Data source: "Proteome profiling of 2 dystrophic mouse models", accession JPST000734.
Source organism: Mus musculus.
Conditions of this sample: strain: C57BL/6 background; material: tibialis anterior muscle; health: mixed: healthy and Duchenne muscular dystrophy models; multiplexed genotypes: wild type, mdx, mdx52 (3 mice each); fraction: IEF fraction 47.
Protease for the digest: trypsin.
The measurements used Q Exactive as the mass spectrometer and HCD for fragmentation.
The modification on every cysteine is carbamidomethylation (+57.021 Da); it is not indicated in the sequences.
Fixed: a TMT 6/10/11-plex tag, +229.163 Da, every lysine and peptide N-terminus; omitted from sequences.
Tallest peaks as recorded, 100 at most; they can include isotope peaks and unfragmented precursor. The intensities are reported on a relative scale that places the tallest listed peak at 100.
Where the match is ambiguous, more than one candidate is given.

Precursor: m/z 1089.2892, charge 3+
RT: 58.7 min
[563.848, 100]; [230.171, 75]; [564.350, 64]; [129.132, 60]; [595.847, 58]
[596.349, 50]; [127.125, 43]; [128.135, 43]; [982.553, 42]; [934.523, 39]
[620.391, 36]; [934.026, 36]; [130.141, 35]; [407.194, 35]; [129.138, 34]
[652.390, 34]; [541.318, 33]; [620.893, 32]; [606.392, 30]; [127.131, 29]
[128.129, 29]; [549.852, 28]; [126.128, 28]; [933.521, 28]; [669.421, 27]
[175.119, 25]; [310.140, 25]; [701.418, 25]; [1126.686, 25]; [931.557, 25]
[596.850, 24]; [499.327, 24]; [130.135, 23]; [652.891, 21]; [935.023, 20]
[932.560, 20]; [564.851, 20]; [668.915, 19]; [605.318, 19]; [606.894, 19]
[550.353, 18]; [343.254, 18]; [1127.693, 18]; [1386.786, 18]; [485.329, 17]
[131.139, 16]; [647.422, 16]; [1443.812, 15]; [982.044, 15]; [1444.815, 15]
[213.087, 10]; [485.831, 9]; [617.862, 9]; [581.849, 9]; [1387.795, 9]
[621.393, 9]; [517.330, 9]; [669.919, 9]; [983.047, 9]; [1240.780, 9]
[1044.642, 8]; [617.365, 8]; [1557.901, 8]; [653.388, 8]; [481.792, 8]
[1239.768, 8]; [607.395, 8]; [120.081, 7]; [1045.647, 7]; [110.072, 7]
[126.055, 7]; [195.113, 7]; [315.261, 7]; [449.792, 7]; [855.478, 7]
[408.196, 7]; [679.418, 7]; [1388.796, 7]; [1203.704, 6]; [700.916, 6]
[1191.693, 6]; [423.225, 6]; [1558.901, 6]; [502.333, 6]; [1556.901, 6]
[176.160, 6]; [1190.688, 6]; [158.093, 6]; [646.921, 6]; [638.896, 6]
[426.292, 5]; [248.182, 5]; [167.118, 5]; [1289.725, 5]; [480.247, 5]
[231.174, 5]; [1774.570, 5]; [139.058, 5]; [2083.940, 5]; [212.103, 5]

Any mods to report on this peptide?
Yes, modified as follows: oxidation on M2.

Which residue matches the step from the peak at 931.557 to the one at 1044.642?
That is a gap of 113.085, so it matches leucine or isoleucine (L/I) (residue mass 113.084).

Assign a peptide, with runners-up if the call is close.
LM[Oxidation]DKVELPPPDLGPSSALSQTLTLLR
Probability correct: 99%
Other possibilities: n/a

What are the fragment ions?
126.128: reporter, 127.125: reporter, 127.131: reporter, 128.129: reporter, 128.135: reporter, 129.132: reporter, 129.138: reporter, 130.135: reporter, 130.141: reporter, 131.139: reporter, 158.093: y1-NH3, 175.119: y1, 230.171: tag ion, 231.174: tag ion+i, 310.140: int. PPD, 315.261: a1, 343.254: b1, 407.194: int. PPPD, 408.196: int. PPPD+i, 423.225: int. PPDL, 426.292: b2-CH4SO, 480.247: int. PPDLG, 481.792: b4^2, 502.333: y4, 541.318: b3-CH4SO, 595.847: b6^2, 596.349: b6^2+i, 596.850: b6^2+2i, 605.318: b3, 652.390: b7^2, 652.891: b7^2+i, 653.388: b7^2+2i, 700.916: b8^2, 855.478: b11^2, 931.557: y8, 932.560: y8+i, 933.521: y18^2, 934.026: y18^2+i, 934.523: y18^2+2i, 935.023: y18^2+3i, 982.044: y19^2, 1044.642: y9, 1045.647: y9+i, 1126.686: b6-CH4SO, 1127.693: b6-CH4SO+i, 1190.688: b6, 1191.693: b6+i, 1239.768: b7-CH4SO, 1240.780: b7-CH4SO+i, 1289.725: y12, 1386.786: y13, 1387.795: y13+i, 1388.796: y13+2i, 1443.812: y14, 1444.815: y14+i, 1556.901: y15, 1557.901: y15+i, 1558.901: y15+2i

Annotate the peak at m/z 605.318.
m/z 605.318 corresponds to b3, i.e. the first 3 residues (LMD), charge 1+.

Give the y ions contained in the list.
y1, y4, y8, y9, y12, y13, y14, y15, y18 and y19.